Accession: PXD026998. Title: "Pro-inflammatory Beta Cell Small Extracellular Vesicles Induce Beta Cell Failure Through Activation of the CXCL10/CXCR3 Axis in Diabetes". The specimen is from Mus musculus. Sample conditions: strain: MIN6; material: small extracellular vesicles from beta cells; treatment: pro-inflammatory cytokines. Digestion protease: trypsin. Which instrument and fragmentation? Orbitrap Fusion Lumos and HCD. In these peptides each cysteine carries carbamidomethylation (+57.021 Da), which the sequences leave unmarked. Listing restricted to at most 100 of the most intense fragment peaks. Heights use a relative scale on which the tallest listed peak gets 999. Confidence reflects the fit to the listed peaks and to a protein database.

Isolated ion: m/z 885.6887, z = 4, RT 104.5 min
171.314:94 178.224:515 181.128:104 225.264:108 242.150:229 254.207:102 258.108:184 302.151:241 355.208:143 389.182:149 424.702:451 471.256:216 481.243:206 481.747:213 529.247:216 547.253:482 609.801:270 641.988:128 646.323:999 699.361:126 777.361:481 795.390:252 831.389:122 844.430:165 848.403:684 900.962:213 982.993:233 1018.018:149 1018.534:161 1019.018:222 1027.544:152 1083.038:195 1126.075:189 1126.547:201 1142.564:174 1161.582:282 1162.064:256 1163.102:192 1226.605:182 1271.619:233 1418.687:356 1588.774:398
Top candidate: [Delta:H(2)C(2)]-FQSSAVMALQEASEAYLVGLFEDTNLCAIHAK, strong, 90%
Monoisotopic mass: 3538.7112 Da
Backbone bonds with an ion: 18 of 31
Precursor neutral mass: 3538.726 Da
Matched peaks:
- 242.150: int LQ
- 258.108: int QE
- 302.151: b2
- 355.208: y3
- 389.182: b3
- 529.247: b5-H2O
- 547.253: b5
- 646.323: b6
- 699.361: y6
- 777.361: b7
- 844.430: y15²⁺
- 848.403: b8
- 900.962: y16²⁺
- 1018.018: y18²⁺
- 1027.544: y9
- 1126.075: y20²⁺
- 1142.564: y10
- 1161.582: y21²⁺
- 1271.619: y11
- 1418.687: y12
- 1588.774: y14